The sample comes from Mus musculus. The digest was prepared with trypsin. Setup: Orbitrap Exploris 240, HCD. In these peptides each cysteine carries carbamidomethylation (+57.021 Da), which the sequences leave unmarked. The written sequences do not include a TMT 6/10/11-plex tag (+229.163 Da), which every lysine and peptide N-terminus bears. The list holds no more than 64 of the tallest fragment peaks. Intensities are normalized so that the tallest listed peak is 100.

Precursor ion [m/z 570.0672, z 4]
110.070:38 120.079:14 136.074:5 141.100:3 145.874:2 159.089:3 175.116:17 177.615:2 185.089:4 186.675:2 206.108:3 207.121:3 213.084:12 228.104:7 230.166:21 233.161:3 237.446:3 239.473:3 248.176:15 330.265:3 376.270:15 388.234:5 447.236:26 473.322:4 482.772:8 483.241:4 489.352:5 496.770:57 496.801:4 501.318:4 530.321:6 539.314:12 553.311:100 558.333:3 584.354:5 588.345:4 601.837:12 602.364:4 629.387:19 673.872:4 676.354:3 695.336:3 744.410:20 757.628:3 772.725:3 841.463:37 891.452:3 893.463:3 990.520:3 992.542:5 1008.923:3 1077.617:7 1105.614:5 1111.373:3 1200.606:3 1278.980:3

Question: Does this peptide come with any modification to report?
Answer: No reportable modification.

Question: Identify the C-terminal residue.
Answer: Arginine, written R.

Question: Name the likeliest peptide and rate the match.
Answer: HRGPSEVLPPHPDVELLR
Match confidence: very strong, 99%

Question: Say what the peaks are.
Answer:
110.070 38 Imm-H
120.079 14 ?
136.074 5 ?
141.100 3 ?
145.874 2 ?
159.089 3 ?
175.116 17 y1
177.615 2 ?
185.089 4 internal-PS
186.675 2 ?
206.108 3 ?
207.121 3 ?
213.084 12 internal-PD
228.104 7 ?
230.166 21 tag ion
233.161 3 ?
237.446 3 ?
239.473 3 ?
248.176 15 ?
330.265 3 ?
376.270 15 ?
388.234 5 ?
447.236 26 b6++
473.322 4 ?
482.772 8 ?
483.241 4 ?
489.352 5 ?
496.770 57 b7++
496.801 4 ?
501.318 4 ?
530.321 6 y4
539.314 12 ?
553.311 100 b8++
558.333 3 ?
584.354 5 ?
588.345 4 ?
601.837 12 b9++
602.364 4 ?
629.387 19 y5
673.872 4 ?
676.354 3 ?
695.336 3 ?
744.410 20 y6
757.628 3 ?
772.725 3 ?
841.463 37 y7
891.452 3 ?
893.463 3 b6
990.520 3 ?
992.542 5 b7
1008.923 3 ?
1077.617 7 a8
1105.614 5 b8
1111.373 3 ?
1200.606 3 ?
1278.980 3 ?

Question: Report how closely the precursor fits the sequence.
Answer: Theoretical m/z 570.0721; mass error -8.6 ppm.

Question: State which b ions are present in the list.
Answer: b6, b7, b8 and b9.